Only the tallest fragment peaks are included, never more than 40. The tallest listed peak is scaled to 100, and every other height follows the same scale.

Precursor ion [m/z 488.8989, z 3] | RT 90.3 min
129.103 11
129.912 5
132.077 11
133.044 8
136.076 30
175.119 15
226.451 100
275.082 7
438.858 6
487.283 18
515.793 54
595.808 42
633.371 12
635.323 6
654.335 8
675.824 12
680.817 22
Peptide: NC[+57.0215]C[+57.0215]GPSRPFTLR
Certainty: 99%
Alternatives: none found
PTMs: carbamidomethylation on C2 and carbamidomethylation on C3
Chemical formula: C60H97N21O18S2
Monoisotopic mass: 1463.6762 Da
Precursor mass error: -0.9 ppm
Bonds covered: 6 of 11
Protein match: Phospholipid scramblase 1 (PLSCR1, O15162)
Location: 152-163
Order not fixed by the main ion series: P5-R7, P8-L11
Annotation:
129.103 11 none
129.912 5 none
132.077 11 none
133.044 8 Imm-C(cam)
136.076 30 none
175.119 15 y1
226.451 100 none
275.082 7 b2
438.858 6 none
487.283 18 y8²⁺
515.793 54 y9²⁺
595.808 42 y10²⁺
633.371 12 y5
635.323 6 none
654.335 8 none
675.824 12 y11²⁺
680.817 22 none

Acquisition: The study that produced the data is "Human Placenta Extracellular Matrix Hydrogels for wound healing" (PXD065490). The biological material was derived from Homo sapiens. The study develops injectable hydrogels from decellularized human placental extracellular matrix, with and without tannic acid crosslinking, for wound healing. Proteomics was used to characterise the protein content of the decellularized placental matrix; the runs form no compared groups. Sample conditions: material: decellularized placental extracellular matrix. Digest: trypsin. Data were collected on Orbitrap Exploris 480.